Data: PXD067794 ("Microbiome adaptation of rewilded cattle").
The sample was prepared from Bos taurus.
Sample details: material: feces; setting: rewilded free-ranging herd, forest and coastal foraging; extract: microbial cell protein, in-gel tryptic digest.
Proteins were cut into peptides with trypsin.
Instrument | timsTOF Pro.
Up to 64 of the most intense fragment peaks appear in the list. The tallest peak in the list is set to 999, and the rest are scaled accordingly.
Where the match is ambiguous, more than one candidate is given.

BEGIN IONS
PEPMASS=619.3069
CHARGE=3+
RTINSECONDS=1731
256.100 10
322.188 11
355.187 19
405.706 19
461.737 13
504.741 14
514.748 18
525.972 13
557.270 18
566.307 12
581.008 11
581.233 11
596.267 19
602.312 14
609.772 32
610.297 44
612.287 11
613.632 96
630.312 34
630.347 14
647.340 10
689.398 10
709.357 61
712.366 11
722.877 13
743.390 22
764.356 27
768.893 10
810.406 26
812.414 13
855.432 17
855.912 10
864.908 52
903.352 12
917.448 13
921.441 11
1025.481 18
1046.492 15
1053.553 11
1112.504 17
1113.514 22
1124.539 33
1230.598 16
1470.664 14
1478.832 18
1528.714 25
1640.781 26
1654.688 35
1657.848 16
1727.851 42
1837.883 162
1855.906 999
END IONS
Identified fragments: {"709.357": "y6", "355.187": "y6 2+", "810.406": "y7", "405.706": "y7 2+", "1113.514": "y10", "557.270": "y10 2+", "1470.664": "y13", "764.356": "y14 2+", "1640.781": "y15", "630.312": "b6", "743.390": "b7", "917.448": "b9", "1046.492": "b10", "921.441": "y8-H2O", "504.741": "y9-H2O 2+", "612.287": "b6-H2O", "812.414": "b8-H2O", "514.748": "b10-H2O 2+", "602.312": "a6", "613.632": "parent-NH3 3+", "1855.906": "parent"}
Leading candidate: KSLGDEISSETSGDFRK
Conf.: almost certain, 99%
Mods: none
Precursor mass error: +1.6 ppm
Intensity explained: 67%
Bonds covered: 8 of 16
Order not fixed by the main ion series: K1-S2, D5-E6, S12-K17